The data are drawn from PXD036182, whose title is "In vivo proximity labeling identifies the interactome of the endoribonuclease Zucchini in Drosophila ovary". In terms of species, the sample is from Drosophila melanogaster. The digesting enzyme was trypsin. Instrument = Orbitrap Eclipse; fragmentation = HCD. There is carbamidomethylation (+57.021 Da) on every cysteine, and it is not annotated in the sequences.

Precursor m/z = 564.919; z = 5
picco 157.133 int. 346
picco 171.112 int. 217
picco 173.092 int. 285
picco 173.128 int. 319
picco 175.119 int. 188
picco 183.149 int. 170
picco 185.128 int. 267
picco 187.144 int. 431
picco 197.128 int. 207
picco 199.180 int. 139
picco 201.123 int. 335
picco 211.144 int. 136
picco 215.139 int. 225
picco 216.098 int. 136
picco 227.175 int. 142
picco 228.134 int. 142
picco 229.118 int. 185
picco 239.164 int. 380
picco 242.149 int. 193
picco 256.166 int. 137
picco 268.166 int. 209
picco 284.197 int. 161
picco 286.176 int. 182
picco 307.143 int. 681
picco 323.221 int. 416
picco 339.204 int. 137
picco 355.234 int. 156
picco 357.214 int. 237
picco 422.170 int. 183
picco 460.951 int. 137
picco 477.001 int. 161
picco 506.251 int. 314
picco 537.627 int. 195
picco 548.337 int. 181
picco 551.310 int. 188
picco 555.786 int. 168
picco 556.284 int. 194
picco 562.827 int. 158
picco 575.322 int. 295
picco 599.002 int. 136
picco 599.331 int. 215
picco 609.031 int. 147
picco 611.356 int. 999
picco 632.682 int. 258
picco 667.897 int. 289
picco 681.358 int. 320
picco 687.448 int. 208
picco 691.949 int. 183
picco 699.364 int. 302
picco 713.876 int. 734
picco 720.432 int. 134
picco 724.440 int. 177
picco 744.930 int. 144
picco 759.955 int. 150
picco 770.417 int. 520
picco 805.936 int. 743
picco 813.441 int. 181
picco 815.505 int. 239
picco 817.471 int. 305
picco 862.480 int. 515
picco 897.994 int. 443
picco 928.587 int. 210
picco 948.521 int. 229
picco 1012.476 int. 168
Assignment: IGIAEQSLLTALAIGLVKKNHIDDCK - confident, 99%
Modifications: only the fixed ones; Formula: C124H214N34O38S; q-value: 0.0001; Protein: DNA ligase 1 (DNAlig1, Q9W1H4); Position in protein: 286-311; Residues whose order the peaks leave open: I1-G2, E5-S7, G15-H21, I22-D23, C25-K26
Annotation: {"y2": 307.143, "y3": 422.170, "y12²⁺": 713.876, "y13²⁺": 770.417, "y14²⁺": 805.936, "y14³⁺": 537.627, "y15²⁺": 862.480, "y15³⁺": 575.322, "y16²⁺": 897.994, "y16³⁺": 599.002, "y17²⁺": 948.521, "y17³⁺": 632.682, "b2": 171.112, "b3": 284.197, "b4": 355.234, "b7": 699.364, "b21³⁺": 724.440, "b7-H2O": 681.358, "GIA internal": 242.149, "ALA internal": 256.166, "LTA-H2O internal": 268.166, "LTA internal": 286.176, "TALA internal": 357.214}